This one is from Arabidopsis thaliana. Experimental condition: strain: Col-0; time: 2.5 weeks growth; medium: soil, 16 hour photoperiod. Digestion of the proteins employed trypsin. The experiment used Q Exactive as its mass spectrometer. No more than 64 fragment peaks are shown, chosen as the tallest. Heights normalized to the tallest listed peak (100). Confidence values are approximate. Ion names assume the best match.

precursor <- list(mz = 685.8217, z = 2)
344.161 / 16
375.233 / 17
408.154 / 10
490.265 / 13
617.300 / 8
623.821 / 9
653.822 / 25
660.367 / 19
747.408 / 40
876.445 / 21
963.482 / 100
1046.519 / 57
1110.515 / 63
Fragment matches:
- 375.233: y3 +LSR
- 490.265: y4 +D
- 660.367: y6 +GI
- 747.408: y7 +S
- 876.445: y8 +E
- 963.482: y9 +S
- 1110.515: y10 +M(ox)
- 1046.519: y10-64
- 653.822: precursor-64^2+
Hits: {"M(ox)LM(ox)SESGIDLSR": "almost certain"}
Molecular formula: C54H95N15O22S2
Calculated mass: 1369.6218 Da
Mass error: +5.2 ppm
Intensity explained: 89%
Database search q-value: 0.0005